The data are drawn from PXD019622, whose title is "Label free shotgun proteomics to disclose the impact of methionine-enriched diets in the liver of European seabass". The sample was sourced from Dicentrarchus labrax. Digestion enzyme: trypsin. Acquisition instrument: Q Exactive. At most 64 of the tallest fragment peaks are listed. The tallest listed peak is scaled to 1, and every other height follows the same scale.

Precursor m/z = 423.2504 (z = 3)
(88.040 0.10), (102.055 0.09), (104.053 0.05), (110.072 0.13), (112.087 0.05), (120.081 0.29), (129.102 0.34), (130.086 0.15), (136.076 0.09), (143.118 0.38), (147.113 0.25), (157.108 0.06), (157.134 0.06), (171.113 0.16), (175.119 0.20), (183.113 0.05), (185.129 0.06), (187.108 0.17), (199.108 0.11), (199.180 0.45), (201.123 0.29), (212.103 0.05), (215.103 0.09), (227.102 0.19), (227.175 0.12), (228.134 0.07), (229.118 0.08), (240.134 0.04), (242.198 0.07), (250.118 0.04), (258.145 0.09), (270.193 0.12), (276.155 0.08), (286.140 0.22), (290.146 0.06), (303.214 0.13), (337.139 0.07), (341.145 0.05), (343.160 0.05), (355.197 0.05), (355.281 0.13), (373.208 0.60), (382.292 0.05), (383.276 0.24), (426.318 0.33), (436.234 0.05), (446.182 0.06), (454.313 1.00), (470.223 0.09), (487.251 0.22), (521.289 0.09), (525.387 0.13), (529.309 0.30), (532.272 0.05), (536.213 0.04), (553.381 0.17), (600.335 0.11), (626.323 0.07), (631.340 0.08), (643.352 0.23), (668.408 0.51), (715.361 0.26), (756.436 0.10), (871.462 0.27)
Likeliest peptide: RIIAVDINPEK
Confidence: confident, 99%
Alternatives: nothing close
Chemical formula: C56H98N16O17; Monoisotopic mass: 1266.7296 Da; Error: -0.2 ppm; Bonds covered: 9 of 10; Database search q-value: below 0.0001; Observed mass: 1266.729 Da
Fragment matches: 454.31 [b4] | 373.21 [y3] | 668.41 [b6] | 199.18 [int(II-CO)] | 143.12 [int(AV-CO)] | 129.10 [y1-H2O] | 426.32 [a4] | 201.12 [int(DI-CO)] | 715.36 [y6] | 147.11 [y1] | 383.28 [b3] | 286.14 [int(AVD)] | 487.25 [y4] | 227.10 [int(PE)] | 187.11 [y3²⁺] | 553.38 [b5] | 171.11 [int(AV)] | 130.09 [y1-NH3] | 525.39 [a5] | 355.28 [a3] | 227.18 [int(II)] | 270.19 [b2] | 199.11 [int(PE-CO)] | 600.34 [y5] | 88.04 [immonium D] | 102.06 [immonium E] | 258.15 [y2-H2O] | 470.22 [y4-NH3] | 215.10 [int(VD)] | 229.12 [int(DI)] | 276.16 [y2] | 228.13 [int(IN)] | 242.20 [a2] | 185.13 [int(IA)] | 157.13 [int(IA-CO)] | 112.09 [immonium R-NH3] | 212.10 [int(NP)] | 343.16 [int(DIN)] | 355.20 [y3-H2O] | 341.15 [int(NPE)]